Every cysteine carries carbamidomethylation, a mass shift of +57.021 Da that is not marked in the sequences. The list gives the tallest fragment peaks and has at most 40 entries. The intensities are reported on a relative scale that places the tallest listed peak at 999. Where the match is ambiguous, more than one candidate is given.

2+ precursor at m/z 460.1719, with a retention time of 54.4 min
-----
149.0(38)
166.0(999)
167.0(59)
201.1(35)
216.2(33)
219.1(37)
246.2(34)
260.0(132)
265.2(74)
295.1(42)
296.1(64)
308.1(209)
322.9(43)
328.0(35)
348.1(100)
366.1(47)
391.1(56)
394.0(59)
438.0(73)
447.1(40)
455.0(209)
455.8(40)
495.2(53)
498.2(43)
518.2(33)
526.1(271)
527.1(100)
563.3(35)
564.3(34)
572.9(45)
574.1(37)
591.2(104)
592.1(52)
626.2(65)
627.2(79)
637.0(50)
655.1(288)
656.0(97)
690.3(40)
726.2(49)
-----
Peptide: CM[+15.9949]M[+15.9949]AEVF, probability 99%
Formula: C37H58N8O13S3 | Calculated mass: 918.3285 Da | Share of listed intensity explained: 61% | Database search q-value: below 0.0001 | Observed mass: 918.329 Da | Residues whose order the peaks leave open: C1-M2
Fragment ions:
-----
149.0(38) [unknown]
166.0(999) [y(1)]
167.0(59) [unknown]
201.1(35) [unknown]
216.2(33) [unknown]
219.1(37) [unknown]
246.2(34) [unknown]
260.0(132) [unknown]
265.2(74) [y(2)]
295.1(42) [unknown]
296.1(64) [unknown]
308.1(209) [b(2)]
322.9(43) [unknown]
328.0(35) [unknown]
348.1(100) [unknown]
366.1(47) [unknown]
391.1(56) [unknown]
394.0(59) [y(3)]
438.0(73) [unknown]
447.1(40) [y(4)-H2O]
455.0(209) [b(3)]
455.8(40) [unknown]
495.2(53) [unknown]
498.2(43) [unknown]
518.2(33) [unknown]
526.1(271) [b(4)]
527.1(100) [b(4) isotope]
563.3(35) [unknown]
564.3(34) [unknown]
572.9(45) [unknown]
574.1(37) [unknown]
591.2(104) [unknown]
592.1(52) [unknown]
626.2(65) [unknown]
627.2(79) [unknown]
637.0(50) [unknown]
655.1(288) [b(5)]
656.0(97) [b(5) isotope]
690.3(40) [unknown]
726.2(49) [a(6)]
-----

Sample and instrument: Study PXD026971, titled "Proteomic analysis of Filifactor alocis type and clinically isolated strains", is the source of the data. Taxonomy: Filifactor alocis. The sample: material: cells; medium: fastidious anaerobe agar; time: 3 days; extract: tryptic digest (PreOmics iST). Protease: trypsin. These are HCD spectra acquired on Orbitrap Fusion. Fragment masses are of low resolution, good to about 0.5 m/z.